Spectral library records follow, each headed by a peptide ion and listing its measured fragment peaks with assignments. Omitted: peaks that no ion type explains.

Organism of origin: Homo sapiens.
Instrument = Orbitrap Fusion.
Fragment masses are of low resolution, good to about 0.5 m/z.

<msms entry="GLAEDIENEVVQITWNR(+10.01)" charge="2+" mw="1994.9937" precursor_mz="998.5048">
<mzs>171.00 185.05 242.05 299.13 343.21 353.12 371.08 458.17 468.16 485.19 486.21 487.15 568.32 571.25 586.29 587.25 599.24 699.40 809.36 810.35 827.39 828.31 926.45 927.45 954.41 971.43 1025.49 1026.50 1154.55 1155.58 1268.56 1269.59 1379.61 1380.57 1397.64 1398.64 1510.68 1625.68 1626.64</mzs>
<intensities>23 17 28 22 11 7 11 8 19 31 25 9 8 13 84 16 12 34 10 10 77 26 95 30 11 10 70 27 39 17 77 38 12 15 100 60 26 28 19</intensities>
<ion>"b2" "y1" "b3" "y2" "a4" "b4-H2O" "b4" "a5" "b5-H2O or y3-NH3" "y3" "b5" "b5 isotope" "y4-H2O" "a6" "y4" "y4 isotope" "b6" "y5" "y6-H2O" "y6-NH3" "y6" "y6 isotope" "y7" "y7 isotope" "b9-NH3" "b9" "y8" "y8 isotope" "y9" "y9 isotope" "y10" "y10 isotope" "y11-H2O" "y11-NH3" "y11" "y11 isotope" "y12" "y13" "y13 isotope"</ion>
</msms>
Confidence: 99%

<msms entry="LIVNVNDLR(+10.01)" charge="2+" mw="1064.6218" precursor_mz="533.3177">
<mzs>167.03 185.15 199.19 227.17 280.18 298.20 413.14 527.25 626.37 627.29 723.36 724.38 740.39 741.35 839.43 840.39 952.52 953.49</mzs>
<intensities>3 17 86 41 3 50 3 16 19 6 9 4 48 20 100 44 7 4</intensities>
<ion>"y1-H2O" "y1" "a2" "b2" "y2-H2O" "y2 or a3" "y3" "y4" "y5" "y5 isotope" "y6-NH3" "y6-NH3 isotope" "y6" "y6 isotope" "y7" "y7 isotope" "y8" "y8 isotope"</ion>
</msms>
Confidence: 99%

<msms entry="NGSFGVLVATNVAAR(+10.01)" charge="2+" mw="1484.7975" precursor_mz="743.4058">
<mzs>155.06 172.07 185.15 241.10 256.14 259.07 327.25 388.19 426.31 445.18 446.15 463.18 540.29 544.29 545.27 641.36 642.35 658.33 686.47 694.35 712.42 713.43 811.47 812.40 924.54 925.49 1023.57 1024.58 1080.62 1081.59 1227.65 1228.62</mzs>
<intensities>4 17 16 31 6 15 8 5 7 4 12 5 7 7 9 22 7 4 5 4 60 21 66 34 100 45 21 9 56 33 22 16</intensities>
<ion>"b2-NH3" "b2" "y1" "b3-H2O" "y2" "b3" "y3" "b4-H2O" "y4" "b5-H2O" "b5-NH3" "b5" "y5" "b6-H2O" "b6-NH3" "y6" "y6 isotope" "b7-NH3" "y14 2+" "y7-H2O" "y7" "y7 isotope" "y8" "y8 isotope" "y9" "y9 isotope" "y10" "y10 isotope" "y11" "y11 isotope" "y12" "y12 isotope"</ion>
</msms>
Confidence: 99%